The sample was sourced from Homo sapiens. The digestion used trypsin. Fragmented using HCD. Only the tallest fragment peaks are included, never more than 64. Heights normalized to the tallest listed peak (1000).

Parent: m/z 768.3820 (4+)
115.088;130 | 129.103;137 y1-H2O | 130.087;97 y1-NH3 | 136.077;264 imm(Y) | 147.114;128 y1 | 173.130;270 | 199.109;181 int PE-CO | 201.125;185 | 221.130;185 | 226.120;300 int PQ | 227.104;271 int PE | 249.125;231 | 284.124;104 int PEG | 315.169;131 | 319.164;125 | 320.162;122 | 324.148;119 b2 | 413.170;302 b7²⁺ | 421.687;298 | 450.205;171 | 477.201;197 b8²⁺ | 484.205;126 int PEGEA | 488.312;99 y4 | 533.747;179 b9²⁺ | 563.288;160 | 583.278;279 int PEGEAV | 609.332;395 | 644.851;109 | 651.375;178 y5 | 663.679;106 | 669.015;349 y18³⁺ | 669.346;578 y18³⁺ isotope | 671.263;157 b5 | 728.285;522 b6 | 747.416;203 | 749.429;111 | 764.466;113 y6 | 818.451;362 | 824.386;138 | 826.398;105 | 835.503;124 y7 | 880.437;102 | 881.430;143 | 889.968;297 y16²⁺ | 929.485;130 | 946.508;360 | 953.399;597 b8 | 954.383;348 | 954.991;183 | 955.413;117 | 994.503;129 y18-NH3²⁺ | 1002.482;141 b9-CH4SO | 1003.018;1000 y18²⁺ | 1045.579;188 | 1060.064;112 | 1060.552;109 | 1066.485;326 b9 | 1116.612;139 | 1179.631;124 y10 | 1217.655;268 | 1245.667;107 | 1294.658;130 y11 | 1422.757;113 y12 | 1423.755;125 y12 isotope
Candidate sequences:
1. WHEM(+15.99)AGPQLPEGEAVKDSEQALYELVK	firm
Formula: C136H208N34O45S; Calculated monoisotopic mass: 3069.4754 Da; Matched intensity: 57%; Organism: Homo sapiens; Stretches of unproven order: W1-H2, E3-A5, P10-E11, G12-V15, S18-Q20, E24-V26